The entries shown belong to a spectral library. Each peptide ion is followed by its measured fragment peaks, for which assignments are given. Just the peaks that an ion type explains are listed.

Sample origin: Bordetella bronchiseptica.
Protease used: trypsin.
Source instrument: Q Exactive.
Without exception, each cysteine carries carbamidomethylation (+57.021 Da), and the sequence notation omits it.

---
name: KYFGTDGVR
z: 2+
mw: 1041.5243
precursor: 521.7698
productMz: [101.11, 112.09, 120.08, 136.08, 157.11, 158.09, 175.12, 274.16, 275.14, 292.16, 331.21, 421.22, 604.31, 733.36, 751.37, 914.44]
y: [18, 10, 34, 58, 6, 15, 62, 14, 8, 10, 72, 5, 38, 6, 100, 59]
assignment: ["a(1)", "imm. R-NH3", "imm. F", "imm. Y", "y(1)-H2O", "y(1)-NH3", "y(1)", "b(2)-H2O", "b(2)-NH3", "b(2)", "y(3)", "b(3)-H2O", "y(6)", "y(7)-H2O", "y(7)", "y(8)"]
Reliability: 0.99

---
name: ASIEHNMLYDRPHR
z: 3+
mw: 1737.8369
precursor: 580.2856
productMz: [102.06, 110.07, 112.09, 131.08, 136.08, 159.08, 175.12, 254.15, 283.17, 409.23, 601.30, 669.83, 670.33, 725.35, 734.35]
y: [22, 100, 11, 16, 64, 16, 79, 16, 11, 17, 19, 20, 22, 8, 24]
assignment: ["imm. E", "imm. H", "imm. R-NH3", "a(2)", "imm. Y", "b(2)", "y(1)", "b(3)-H2O", "y(4)(2+)", "y(3)", "y(9)(2+)", "y(10)(2+)", "y(10)(2+)+i", "y(11)-H2O(2+)", "y(11)(2+)"]
Reliability: 0.99

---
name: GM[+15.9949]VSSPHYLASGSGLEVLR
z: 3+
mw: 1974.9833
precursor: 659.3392
productMz: [104.05, 110.07, 136.08, 141.07, 175.12, 205.06, 288.20, 387.27, 516.31, 686.41, 917.51, 988.54, 1101.62, 1264.69]
y: [8, 100, 47, 14, 46, 64, 24, 10, 8, 9, 24, 26, 11, 9]
assignment: ["imm. M", "imm. H", "imm. Y", "b(2)-CH4SO", "y(1)", "b(2)", "y(2)", "y(3)", "y(4)", "y(6)", "y(9)", "y(10)", "y(11)", "y(12)"]
Reliability: 0.90